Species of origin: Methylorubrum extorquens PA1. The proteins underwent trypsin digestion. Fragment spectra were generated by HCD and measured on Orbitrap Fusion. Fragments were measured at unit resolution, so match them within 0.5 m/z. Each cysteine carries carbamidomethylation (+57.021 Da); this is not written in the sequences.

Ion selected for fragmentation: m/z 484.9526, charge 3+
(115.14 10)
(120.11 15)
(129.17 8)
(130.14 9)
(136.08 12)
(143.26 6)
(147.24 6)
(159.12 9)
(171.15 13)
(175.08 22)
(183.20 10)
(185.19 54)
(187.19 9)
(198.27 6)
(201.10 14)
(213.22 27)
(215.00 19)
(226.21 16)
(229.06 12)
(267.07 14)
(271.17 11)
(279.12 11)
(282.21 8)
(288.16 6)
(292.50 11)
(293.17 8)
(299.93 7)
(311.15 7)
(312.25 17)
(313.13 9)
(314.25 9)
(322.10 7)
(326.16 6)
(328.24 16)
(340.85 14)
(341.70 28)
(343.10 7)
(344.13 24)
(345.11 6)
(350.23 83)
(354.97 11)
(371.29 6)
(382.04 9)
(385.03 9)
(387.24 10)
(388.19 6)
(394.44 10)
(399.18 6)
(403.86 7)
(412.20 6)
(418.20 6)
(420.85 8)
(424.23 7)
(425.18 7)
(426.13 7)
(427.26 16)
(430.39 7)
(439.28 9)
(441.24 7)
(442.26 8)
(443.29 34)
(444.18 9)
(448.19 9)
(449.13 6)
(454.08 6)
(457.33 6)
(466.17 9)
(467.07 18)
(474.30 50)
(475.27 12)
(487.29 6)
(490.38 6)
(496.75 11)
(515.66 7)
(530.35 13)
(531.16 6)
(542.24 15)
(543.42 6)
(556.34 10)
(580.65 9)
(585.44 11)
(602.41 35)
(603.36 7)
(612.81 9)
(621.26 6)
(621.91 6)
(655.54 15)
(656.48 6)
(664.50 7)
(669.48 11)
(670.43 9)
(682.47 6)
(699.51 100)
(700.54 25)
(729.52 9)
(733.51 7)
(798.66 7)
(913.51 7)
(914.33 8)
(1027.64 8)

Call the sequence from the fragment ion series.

The neutral mass of the precursor (m/z 484.9526, 3+) is 1451.836 Da.

Stepping through the y ions from the C-terminus, beginning from water plus a proton (19.018):
y1 175.08: +156.06 = R
y2 288.16: +113.08 = L/I
y3 387.24: +99.08 = V
y4 474.30: +87.06 = S
y5 602.41: +128.11 = K/Q
y6 699.51: +97.10 = P
y7 798.66: +99.15 = V
y8 913.51: +114.85 = D
Intact peptide (MH+) less the final y ion: 539.33 = a stretch of undetermined residues

Beginning at a proton (1.007), read the b ions from the N-terminus:
b2 213.22: +212.21 = perhaps D + P, or L/I + V (order unknown)
b3 312.25: +99.03 = V
b4 427.26: +115.01 = D
b6 655.54: +228.28 = perhaps D + L/I, or E + V, or M + P, or N + N (order unknown)

Joining the ladders at b 427.26 and y 913.51: 113.08 = L/I

From these steps alone: <212.21>VDLDVP(K/Q)SVLR. Leu and Ile weigh the same, so both are written L.

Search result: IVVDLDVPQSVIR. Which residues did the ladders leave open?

212.21 Da is IV, whose residues add up to 212.152.
Total: 1451.835 Da calculated, 1451.836 Da from the precursor.

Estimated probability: 99%
Fragment assignments:
y1+: 175.08
y2+: 288.16
y3+: 387.24
y4+: 474.30
y5+: 602.41
y6+: 699.51
y6++: 350.23
y7+: 798.66
y8+: 913.51
b2+: 213.22
b3+: 312.25
b4+: 427.26
b6+: 655.54
b6++: 328.24
b9++: 490.38
y2-NH3+: 271.17
y6-NH3+: 682.47
a2+: 185.19
y4+ isotope: 475.27
y5+ isotope: 603.36
b6+ isotope: 656.48
y6+ isotope: 700.54